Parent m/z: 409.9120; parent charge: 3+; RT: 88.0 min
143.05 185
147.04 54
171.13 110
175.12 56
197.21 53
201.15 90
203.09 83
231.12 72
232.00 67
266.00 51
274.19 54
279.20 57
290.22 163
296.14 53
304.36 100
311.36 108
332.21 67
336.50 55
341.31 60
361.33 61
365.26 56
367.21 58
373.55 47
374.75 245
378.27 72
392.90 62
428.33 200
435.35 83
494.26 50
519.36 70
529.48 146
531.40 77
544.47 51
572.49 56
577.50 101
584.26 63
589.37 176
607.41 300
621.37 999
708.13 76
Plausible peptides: {"GLVHTVPYTLK": 0.90}
Calculated mass: 1226.7023 Da | Precursor mass error: +9.6 ppm | Observed mass: 1226.714 Da | Stretches of unproven order: G1-L2, V3-V6, P7-Y8, T9-L10
Peak labels: y1 at 147.04; y3 at 361.33; y5 at 621.37; y5^2 at 311.36; y9^2 at 529.48; b2 at 171.13; b6 at 607.41; b6^2 at 304.36; b6-H2O at 589.37; a2 at 143.05

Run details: Origin (species): Leishmania donovani. Recorded for this sample: strain: HU3; material: promastigote cells; time: mid-logarithmic growth phase; medium: RPMI with 10% fetal bovine serum and hemin. The enzyme used for digestion was trypsin. The experiment used LTQ Orbitrap Velos as its mass spectrometer. Fragment tolerance: 0.5 m/z.